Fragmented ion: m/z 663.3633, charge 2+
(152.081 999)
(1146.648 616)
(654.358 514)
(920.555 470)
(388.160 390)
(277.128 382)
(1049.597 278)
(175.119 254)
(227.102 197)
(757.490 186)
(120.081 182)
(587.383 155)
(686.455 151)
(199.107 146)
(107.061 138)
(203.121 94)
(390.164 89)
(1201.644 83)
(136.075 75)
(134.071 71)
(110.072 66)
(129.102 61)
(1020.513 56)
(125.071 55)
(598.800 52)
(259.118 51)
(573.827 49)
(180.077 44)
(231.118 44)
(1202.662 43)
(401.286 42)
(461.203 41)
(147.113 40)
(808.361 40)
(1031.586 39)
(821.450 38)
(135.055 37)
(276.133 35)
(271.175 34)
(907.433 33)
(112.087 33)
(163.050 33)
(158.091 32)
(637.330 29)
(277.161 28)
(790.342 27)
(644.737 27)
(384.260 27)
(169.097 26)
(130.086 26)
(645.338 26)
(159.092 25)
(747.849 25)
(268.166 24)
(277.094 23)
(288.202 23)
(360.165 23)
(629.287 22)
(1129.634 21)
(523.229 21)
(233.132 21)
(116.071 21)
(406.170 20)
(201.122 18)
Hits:
#1 (ac)-HPEYAVSVLLR (confidence 0.90)
Molecular formula: C61H96N16O17 | Theoretical neutral mass: 1324.7139 Da | Intensity explained: 79% | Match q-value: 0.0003 | Protein: Albumin (ALB, P02769) | Species: Bos taurus | Neutral mass: 1324.712 Da | Order not shown by the fragments: S7-V8
What each peak is:
175.119 y1
288.202 y2
401.286 y3
587.383 y5
686.455 y6
757.490 y7
920.555 y8
1049.597 y9
1146.648 y10
573.827 y10++
180.077 b1
277.128 b2
406.170 b3
158.091 y1-NH3
271.175 y2-NH3
384.260 y3-NH3
1031.586 y9-H2O
259.118 b2-H2O
388.160 b3-H2O
808.361 b7-H2O
907.433 b8-H2O
1020.513 b9-H2O
152.081 a1
654.358 parent-H2O++
199.107 PE-CO internal
227.102 PE internal
390.164 PEY internal
461.203 PEYA internal
110.072 Imm-H
112.087 Imm-R-NH3
136.075 Imm-Y

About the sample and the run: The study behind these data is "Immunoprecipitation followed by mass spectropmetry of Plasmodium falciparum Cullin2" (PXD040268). The sample originates from Plasmodium falciparum 3D7. Sample details: material: asexual blood-stage parasites (saponin-isolated); extract: anti-HA immunoprecipitate. enzyme=trypsin. Instrument: Q Exactive HF, HCD.